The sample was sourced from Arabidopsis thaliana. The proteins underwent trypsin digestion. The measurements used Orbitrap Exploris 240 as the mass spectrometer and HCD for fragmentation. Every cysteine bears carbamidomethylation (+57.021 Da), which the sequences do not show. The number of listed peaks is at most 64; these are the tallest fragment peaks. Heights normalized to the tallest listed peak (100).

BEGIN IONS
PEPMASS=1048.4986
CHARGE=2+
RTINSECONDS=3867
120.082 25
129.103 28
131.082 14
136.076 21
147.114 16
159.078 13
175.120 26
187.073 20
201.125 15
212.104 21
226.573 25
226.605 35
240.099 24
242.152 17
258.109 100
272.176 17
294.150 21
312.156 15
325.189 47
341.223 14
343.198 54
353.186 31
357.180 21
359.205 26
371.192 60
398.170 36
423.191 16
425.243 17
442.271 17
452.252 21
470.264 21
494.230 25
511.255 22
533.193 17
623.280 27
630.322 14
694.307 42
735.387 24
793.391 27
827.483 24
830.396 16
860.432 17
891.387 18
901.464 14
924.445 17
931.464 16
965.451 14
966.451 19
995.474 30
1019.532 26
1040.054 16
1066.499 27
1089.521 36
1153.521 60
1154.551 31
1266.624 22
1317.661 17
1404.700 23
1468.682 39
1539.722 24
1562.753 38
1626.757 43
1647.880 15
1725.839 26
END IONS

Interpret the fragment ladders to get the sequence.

In neutral form, the 2+ precursor at m/z 1048.4986 has a mass of 2094.983 Da.

y ladder, starting at 19.018 for water plus a proton, read from the C-terminus:
y1 147.114: +128.096 = K
y2 294.150: +147.036 = M(+15.99)
y3 423.191: +129.041 = E
y4 494.230: +71.039 = A
y5 623.280: +129.050 = E
y6 694.307: +71.027 = A
y7 793.391: +99.084 = V
y9 995.474: +202.083 = a gap that fits A + M, or T + T (order open)
y10 1066.499: +71.025 = A
y11 1153.521: +87.022 = S
y12 1266.624: +113.103 = L/I
y14 1468.682: +202.058 = a gap that fits A + M, or D + S (order open)
y15 1539.722: +71.040 = A
y16 1626.757: +87.035 = S
y17 1725.839: +99.082 = V
What remains between the final y ion and the whole peptide (MH+)? 370.15 = a gap, left open

b ladder, starting at 1.007 for a proton, read from the N-terminus:
b 187.073: +186.066 = a gap that fits W, or A + D, or E + G (order open)
b 258.109: +71.036 = A
b 371.192: +113.083 = L/I
b 470.264: +99.072 = V
b 830.396: +360.132 = a gap, left open

The steps fix (186.066 Da)ALVSA(202.058 Da)LSA(202.083 Da)VAEAEM[+15.9949]K, where a mass stands for residues that they leave open. L stands for leucine or isoleucine, which have the same mass.

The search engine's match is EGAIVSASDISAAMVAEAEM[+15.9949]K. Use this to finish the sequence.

EG accounts for the 186.066 gap (calc. 186.064).
SD accounts for the 202.058 gap (calc. 202.059).
AM accounts for the 202.083 gap (calc. 202.078).
Whole peptide: calculated 2094.981 Da, measured 2094.983.

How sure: high
Explained peaks: [(147.114, "y1"), (294.150, "y2"), (423.191, "y3"), (494.230, "y4"), (623.280, "y5"), (694.307, "y6"), (793.391, "y7"), (995.474, "y9"), (1066.499, "y10"), (1153.521, "y11"), (1266.624, "y12"), (1468.682, "y14"), (1539.722, "y15"), (1626.757, "y16"), (1725.839, "y17"), (187.073, "b2"), (258.109, "b3"), (371.192, "b4"), (470.264, "b5"), (830.396, "b9"), (129.103, "y1-H2O"), (931.464, "y9-CH4SO"), (1562.753, "y16-CH4SO"), (240.099, "b3-H2O"), (353.186, "b4-H2O"), (452.252, "b5-H2O"), (1154.551, "b13-H2O"), (159.078, "a2"), (343.198, "a4"), (442.271, "a5"), (201.125, "int IS"), (242.152, "int GAI"), (341.223, "int GAIV")]